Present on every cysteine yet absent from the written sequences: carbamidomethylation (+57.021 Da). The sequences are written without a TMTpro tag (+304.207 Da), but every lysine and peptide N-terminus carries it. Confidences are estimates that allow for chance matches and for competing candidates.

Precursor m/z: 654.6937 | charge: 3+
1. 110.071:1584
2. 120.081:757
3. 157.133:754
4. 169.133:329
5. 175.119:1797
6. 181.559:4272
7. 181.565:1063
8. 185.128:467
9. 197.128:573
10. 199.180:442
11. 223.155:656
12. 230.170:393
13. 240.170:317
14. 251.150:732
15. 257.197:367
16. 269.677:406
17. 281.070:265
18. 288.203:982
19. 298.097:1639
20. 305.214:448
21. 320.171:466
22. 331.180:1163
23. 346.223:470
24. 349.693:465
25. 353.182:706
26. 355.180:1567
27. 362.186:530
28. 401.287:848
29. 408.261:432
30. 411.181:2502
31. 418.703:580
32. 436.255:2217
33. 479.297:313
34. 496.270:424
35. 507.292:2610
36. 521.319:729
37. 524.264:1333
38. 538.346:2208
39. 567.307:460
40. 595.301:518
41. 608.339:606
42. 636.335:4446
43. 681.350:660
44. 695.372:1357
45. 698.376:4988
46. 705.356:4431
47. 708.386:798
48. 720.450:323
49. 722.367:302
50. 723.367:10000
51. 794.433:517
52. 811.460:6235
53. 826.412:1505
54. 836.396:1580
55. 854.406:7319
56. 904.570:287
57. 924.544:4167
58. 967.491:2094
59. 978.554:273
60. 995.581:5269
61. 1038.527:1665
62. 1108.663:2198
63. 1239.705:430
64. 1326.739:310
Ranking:
1. MAESMLAILCHILR 99%
PTMs: only the fixed ones | Molecular formula: C79[13C]7H149N21[15N]2O22S3 | Share of listed intensity explained: 83% | Bonds covered: 13 of 13 | Protein match: E3 ubiquitin-protein ligase HUWE1 (HUWE1, Q7Z6Z7) | Observed mass: 1961.059 Da | Residues the ladder does not order: none
Annotated peaks:
| m/z | ion |
|---|---|
| 110.07 | imm(H) |
| 157.13 | int LA-CO |
| 175.12 | y(1) |
| 185.13 | int LA |
| 223.16 | int HI-CO |
| 251.15 | int HI |
| 269.68 | y(4)²⁺ |
| 288.20 | y(2) |
| 298.10 | int CH |
| 305.21 | whole tag |
| 349.69 | y(5)²⁺ |
| 401.29 | y(3) |
| 408.26 | a(1) |
| 411.18 | int LCH |
| 436.26 | b(1) |
| 479.30 | a(2) |
| 507.29 | b(2) |
| 521.32 | y(4)-NH3 |
| 524.26 | int ILCH |
| 538.35 | y(4) |
| 608.34 | a(3) |
| 636.34 | b(3) |
| 681.35 | y(5)-NH3 |
| 695.37 | a(4) |
| 698.38 | y(5) |
| 705.36 | b(4)-H2O |
| 723.37 | b(4) |
| 794.43 | y(6)-NH3 |
| 811.46 | y(6) |
| 826.41 | a(5) |
| 836.40 | b(5)-H2O |
| 854.41 | b(5) |
| 924.54 | y(7) |
| 967.49 | b(6) |
| 978.55 | y(8)-NH3 |
| 995.58 | y(8) |
| 1038.53 | b(7) |
| 1108.66 | y(9) |
| 1239.71 | y(10) |
| 1326.74 | y(11) |

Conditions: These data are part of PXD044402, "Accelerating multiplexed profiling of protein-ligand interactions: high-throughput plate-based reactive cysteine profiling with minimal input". Biological source: Homo sapiens. Sample conditions: strain: HEK293T; material: cell lysate; extract: DBIA-labelled cysteine peptides, streptavidin enrichment. Proteins were proteolysed with trypsin. Acquired on Orbitrap Eclipse with HCD.